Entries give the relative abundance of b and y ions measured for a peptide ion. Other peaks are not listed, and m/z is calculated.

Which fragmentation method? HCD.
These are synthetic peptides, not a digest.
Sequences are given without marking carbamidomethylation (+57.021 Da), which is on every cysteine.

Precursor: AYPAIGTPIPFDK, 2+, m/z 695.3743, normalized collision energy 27
1155.641:15 y11
1058.588:9 y10
987.551:20 y9
884.488:1 b9
874.467:35 y8
817.445:7 y7
771.404:1 b8
716.398:21 y6
674.351:2 b7
659.856:2 y12^2+
619.345:1 y5
578.324:100 y11^2+
573.303:2 b6
516.282:5 b5
506.261:33 y4
494.279:1 y9^2+
409.208:1 y3
403.198:8 b4
358.703:1 y6^2+
332.160:5 b3
262.140:3 y2
235.108:7 b2
147.113:2 y1

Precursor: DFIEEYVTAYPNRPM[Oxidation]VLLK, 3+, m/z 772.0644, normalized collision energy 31
1418.782:12 y12
1317.735:10 y11
1246.698:11 y10
1083.634:38 y9
1026.545:9 y17^2+
970.003:33 y16^2+
905.482:23 y15^2+
840.961:23 y14^2+
797.335:2 b6
759.429:25 y13^2+
709.895:36 y12^2+
659.371:15 y11^2+
623.852:14 y10^2+
542.321:15 y9^2+
505.229:7 b4
472.349:2 y4
376.187:21 b3
373.281:6 y3
263.103:100 b2
260.197:19 y2
147.113:24 y1

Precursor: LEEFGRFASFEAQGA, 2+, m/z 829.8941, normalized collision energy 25
1512.712:4 b13
1416.654:11 y13
1384.653:99 b12
1313.616:94 b11
1287.612:12 y12
1184.573:78 b10
1140.543:18 y11
1037.505:49 b9
950.473:93 b8
927.421:3 y9
879.436:18 b7
785.370:53 b14^2+
780.352:4 y8
756.859:56 b13^2+
732.367:17 b6
709.315:14 y7
692.830:70 b12^2+
657.312:100 b11^2+
622.283:15 y6
592.790:15 b10^2+
519.256:12 b9^2+
519.245:12 b4
475.215:20 y5
372.177:29 b3
346.172:40 y4
275.135:75 y3
243.134:66 b2
147.076:9 y2

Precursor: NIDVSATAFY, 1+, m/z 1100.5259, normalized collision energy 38
600.299:2 b6
529.262:4 b5
501.234:1 y4
442.230:11 b4
400.187:1 y3
343.161:100 b3
329.150:13 y2
228.134:84 b2
182.081:6 y1

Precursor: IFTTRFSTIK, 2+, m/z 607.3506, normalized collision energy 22
1100.610:13 y9
1067.588:100 b9
954.504:71 b8
953.541:50 y8
853.457:12 b7
852.494:7 y7
766.425:6 b6
619.356:13 b5
595.345:7 y5
550.809:33 y9^2+
534.298:7 b9^2+
477.274:21 y8^2+
362.207:8 b3
361.245:7 y3
261.160:23 b2
260.197:21 y2
147.113:83 y1

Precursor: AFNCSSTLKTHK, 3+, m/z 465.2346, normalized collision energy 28
1061.541:1 y9
901.510:9 y8
814.478:5 y7
727.446:2 y6
661.830:19 y11^2+
626.398:2 y5
624.296:1 b11^2+
588.296:100 y10^2+
555.766:1 b10^2+
531.274:23 y9^2+
513.314:3 y4
505.242:1 b9^2+
451.259:5 y8^2+
407.743:1 y7^2+
385.219:4 y3
364.227:1 y6^2+
333.156:1 b3
313.703:1 y5^2+
284.172:3 y2
219.113:16 b2
147.113:5 y1